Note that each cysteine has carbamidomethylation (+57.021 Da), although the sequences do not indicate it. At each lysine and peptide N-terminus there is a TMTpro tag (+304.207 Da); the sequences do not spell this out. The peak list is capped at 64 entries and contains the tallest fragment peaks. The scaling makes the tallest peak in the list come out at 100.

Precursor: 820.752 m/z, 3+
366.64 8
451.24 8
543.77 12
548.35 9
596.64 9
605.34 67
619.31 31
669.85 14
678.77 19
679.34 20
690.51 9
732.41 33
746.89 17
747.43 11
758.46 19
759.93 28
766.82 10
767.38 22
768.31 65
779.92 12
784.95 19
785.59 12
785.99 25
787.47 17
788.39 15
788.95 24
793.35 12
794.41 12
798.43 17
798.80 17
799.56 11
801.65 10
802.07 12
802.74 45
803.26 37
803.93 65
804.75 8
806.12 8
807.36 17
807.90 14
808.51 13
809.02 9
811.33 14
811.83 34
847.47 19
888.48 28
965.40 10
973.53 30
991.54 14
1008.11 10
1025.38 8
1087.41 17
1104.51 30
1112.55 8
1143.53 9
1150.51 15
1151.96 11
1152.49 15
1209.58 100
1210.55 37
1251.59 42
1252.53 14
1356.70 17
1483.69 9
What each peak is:
- 787.47: y6
- 888.48: y7
- 1025.38: y8
- 1112.55: y9
- 1209.58: y10
- 605.34: y10(2+)
- 1356.70: y11
- 678.77: y11(2+)
- 807.36: y14(2+)
- 548.35: b3
- 619.31: b4
- 732.41: b5
- 847.47: b6
- 991.54: b8
- 1104.51: b9
- 1251.59: b10
- 965.40: b16(2+)
- 1143.53: b19(2+)
- 669.85: y11-H2O(2+)
- 798.43: y14-H2O(2+)
- 973.53: b8-H2O
- 1210.55: y10+i
- 1252.53: b10+i
Best candidate: DGAAIDGSLFPSHTQQNELR
Confidence: 99%
Modified residues: only the fixed ones; Elemental formula: C99[13C]7H167N29[15N]2O36; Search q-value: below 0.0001; From protein: Uncharacterized protein (KY5_4113, A0A291QBP7); Observed mass: 2459.234 Da; Residues whose order the peaks leave open: D1-A3, G7-S8, N17-L19

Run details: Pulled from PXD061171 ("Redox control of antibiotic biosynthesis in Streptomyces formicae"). Taxonomy: Streptomyces formicae. The sample: material: whole-cell biomass; medium: SFM agar; time: 5 days growth. Proteins were subjected to digestion with trypsin. Fragment spectra were generated by CID and measured on Orbitrap Eclipse. Fragment tolerance: 0.5 m/z.